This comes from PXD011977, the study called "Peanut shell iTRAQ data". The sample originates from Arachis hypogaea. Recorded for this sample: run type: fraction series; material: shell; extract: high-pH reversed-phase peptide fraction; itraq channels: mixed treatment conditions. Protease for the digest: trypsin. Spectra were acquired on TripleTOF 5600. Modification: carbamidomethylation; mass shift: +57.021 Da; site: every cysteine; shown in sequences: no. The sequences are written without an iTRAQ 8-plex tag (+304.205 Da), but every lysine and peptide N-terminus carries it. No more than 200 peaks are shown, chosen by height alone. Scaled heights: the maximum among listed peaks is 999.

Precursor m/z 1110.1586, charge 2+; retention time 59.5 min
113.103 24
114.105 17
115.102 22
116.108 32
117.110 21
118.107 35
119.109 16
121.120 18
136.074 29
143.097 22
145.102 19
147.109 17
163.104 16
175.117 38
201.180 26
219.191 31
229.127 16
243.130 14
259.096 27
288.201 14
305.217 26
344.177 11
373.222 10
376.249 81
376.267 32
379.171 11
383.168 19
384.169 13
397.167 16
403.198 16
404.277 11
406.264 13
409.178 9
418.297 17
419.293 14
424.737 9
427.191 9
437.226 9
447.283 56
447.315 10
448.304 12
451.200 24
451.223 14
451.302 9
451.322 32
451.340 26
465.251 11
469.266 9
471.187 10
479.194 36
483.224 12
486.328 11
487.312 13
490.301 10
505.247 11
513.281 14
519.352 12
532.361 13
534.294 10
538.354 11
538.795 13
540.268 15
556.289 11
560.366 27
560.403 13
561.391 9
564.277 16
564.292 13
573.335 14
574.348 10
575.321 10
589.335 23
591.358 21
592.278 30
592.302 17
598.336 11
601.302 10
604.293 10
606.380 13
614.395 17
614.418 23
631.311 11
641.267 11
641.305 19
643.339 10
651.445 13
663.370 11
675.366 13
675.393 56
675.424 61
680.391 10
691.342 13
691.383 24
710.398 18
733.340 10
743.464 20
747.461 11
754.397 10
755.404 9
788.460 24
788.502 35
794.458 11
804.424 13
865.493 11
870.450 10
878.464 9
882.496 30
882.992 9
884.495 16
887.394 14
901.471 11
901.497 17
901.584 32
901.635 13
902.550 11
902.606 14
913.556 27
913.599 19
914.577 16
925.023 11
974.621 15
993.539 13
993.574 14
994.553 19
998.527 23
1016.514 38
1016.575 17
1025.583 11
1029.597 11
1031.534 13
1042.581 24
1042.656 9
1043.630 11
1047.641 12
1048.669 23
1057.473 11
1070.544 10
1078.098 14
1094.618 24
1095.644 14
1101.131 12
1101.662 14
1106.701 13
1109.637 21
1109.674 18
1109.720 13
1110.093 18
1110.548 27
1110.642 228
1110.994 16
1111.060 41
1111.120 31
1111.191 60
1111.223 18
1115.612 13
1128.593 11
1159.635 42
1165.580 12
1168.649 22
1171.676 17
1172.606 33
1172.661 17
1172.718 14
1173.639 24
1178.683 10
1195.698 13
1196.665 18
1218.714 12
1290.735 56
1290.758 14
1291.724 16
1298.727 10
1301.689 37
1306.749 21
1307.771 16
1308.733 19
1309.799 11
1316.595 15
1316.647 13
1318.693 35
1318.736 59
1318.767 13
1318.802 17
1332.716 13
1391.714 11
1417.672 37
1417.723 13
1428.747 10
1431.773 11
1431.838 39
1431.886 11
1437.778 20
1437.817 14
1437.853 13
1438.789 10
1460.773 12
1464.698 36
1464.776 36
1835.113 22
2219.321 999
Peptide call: AALDLIFEEGLENVIIR, probability 90%
Modifications: only the fixed ones | Molecular formula: C94[13C]7H167N24[15N]O30 | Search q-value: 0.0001 | Source protein: Aminotransferase class V domain-containing protein (Ahy_A07g031456, A0A445C415) | Organism: Arachis hypogaea | Precursor neutral mass: 2218.303 Da | Residues the ladder does not order: F7-E8, E9-E12, N13-I15
Assignments: {"113.103": "reporter", "114.105": "reporter", "115.102": "reporter", "116.108": "reporter", "117.110": "reporter", "118.107": "reporter", "119.109": "reporter", "121.120": "reporter", "175.117": "y1", "288.201": "y2", "376.249": "b1", "419.293": "a2", "447.283": "b2", "513.281": "y9-NH3²⁺", "560.366": "b3", "614.395": "y5", "675.393": "b4", "878.464": "y15-NH3²⁺", "1042.581": "y9", "1101.131": "parent-H2O²⁺", "1318.693": "y11", "1431.773": "y12"}
Likely co-fragmented peptide: TLSSTAQTTIEIDSLYEGVDFYTTITR (3+, m/z 1110.59): b6 865.493, y7 901.471, b7 993.539, y12 1464.698